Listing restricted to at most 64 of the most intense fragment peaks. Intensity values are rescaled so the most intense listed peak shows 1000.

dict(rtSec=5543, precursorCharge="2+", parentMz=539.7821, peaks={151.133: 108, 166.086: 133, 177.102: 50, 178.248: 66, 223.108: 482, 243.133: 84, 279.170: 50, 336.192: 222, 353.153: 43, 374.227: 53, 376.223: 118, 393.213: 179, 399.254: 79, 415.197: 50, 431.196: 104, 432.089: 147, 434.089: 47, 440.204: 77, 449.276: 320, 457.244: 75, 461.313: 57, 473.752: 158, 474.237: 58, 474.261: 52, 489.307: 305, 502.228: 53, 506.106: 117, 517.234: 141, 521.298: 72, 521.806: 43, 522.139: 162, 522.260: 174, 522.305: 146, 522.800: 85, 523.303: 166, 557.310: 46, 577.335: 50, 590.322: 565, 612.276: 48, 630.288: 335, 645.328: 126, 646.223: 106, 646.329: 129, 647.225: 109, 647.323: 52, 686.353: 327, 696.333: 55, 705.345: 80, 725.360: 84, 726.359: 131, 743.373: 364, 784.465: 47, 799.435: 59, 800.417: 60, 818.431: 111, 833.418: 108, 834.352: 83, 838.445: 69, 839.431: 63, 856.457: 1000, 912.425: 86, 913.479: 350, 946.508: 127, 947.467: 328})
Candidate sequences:
- IWDSQLLGF, probability 0.95
- LWDQSILGF, probability 0.05
More than one sequence is compatible with the scan.
Modifications: none | Elemental formula: C52H75N11O14 | Calculated monoisotopic mass: 1077.5495 Da | Precursor error: +0.1 ppm | Intensity explained: 43% | Backbone bonds with an ion: 6 of 8 | Protein's organism: Homo sapiens | Measured neutral mass: 1077.550 Da | Order not fixed by the main ion series: I1-D3
Identified fragments (first sequence): y1 166.086 | y2 223.108 | y3 336.192 | b3 415.197 | y4 449.276 | a4 474.237 | b4 502.228 | y5 577.335 | b5-H2O 612.276 | b5 630.288 | b6-H2O 725.360 | b6 743.373 | b7-H2O 838.445 | b7-NH3 839.431 | b7 856.457 | b8 913.479 | y8-H2O 947.467

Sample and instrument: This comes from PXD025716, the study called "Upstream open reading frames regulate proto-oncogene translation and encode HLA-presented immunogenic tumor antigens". The sample was sourced from Homo sapiens. Immunopeptidome study searching for HLA class I ligands derived from upstream open reading frames (uORFs) in malignant and benign tissues to find tumor-associated antigens. This deposit holds only benign CD34-enriched hematopoietic progenitor cells from five donors, each measured in 3 to 5 technical replicate injections. Experimental condition: material: CD34-enriched hematopoietic progenitor cells from mobilized blood; clinical group: benign (no hematological malignancy); extract: HLA class I peptides (W6/32 immunoaffinity); method: nano-LC-MS/MS, Orbitrap Fusion Lumos, CID, positive. Proteolytic digestion was not part of the sample preparation. Fragmentation: CID.